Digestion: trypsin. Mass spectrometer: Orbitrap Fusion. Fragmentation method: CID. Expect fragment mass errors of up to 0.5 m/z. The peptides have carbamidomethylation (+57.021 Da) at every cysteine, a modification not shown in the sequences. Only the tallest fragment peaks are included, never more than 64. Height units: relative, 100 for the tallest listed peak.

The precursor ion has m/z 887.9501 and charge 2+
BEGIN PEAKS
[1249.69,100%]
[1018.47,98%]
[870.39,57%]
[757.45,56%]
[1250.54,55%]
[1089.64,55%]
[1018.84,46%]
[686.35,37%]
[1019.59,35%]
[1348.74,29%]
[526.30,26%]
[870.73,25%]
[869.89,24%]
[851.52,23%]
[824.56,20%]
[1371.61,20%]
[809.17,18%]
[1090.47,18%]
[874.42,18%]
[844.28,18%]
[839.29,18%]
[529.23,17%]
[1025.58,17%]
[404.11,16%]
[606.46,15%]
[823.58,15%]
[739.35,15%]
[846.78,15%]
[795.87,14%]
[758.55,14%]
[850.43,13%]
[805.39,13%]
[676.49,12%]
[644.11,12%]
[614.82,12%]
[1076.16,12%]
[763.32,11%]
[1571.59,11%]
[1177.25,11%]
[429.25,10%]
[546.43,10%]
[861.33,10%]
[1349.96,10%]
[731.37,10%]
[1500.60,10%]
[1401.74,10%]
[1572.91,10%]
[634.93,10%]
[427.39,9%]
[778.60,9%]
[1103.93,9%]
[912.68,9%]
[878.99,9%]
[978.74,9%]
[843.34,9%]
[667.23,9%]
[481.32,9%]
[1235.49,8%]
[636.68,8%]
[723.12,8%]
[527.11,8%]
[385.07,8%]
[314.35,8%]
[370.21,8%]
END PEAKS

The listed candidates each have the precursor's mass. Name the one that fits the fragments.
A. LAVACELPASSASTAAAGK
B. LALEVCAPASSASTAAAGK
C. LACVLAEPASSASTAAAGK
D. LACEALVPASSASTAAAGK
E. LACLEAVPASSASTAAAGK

B, sequence LALEVCAPASSASTAAAGK. Matched fragment ions of the b and y series: 9 for A, 15 for B, 8 for C, 8 for D and 8 for E.

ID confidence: 99%
Peak identities:
427.39: b4+
526.30: b5+
527.11: b5+ 13C
676.49: y8+
686.35: b6+
739.35: b7-H2O+ or y16++
757.45: b7+
758.55: b7+ 13C
763.32: y9+
795.87: y17++
850.43: y10+
878.99: prec-H2O++
1018.47: y12+
1089.64: y13+
1090.47: y13+ 13C
1249.69: y14+
1250.54: y14+ 13C
1348.74: y15+
1572.91: y17-H2O+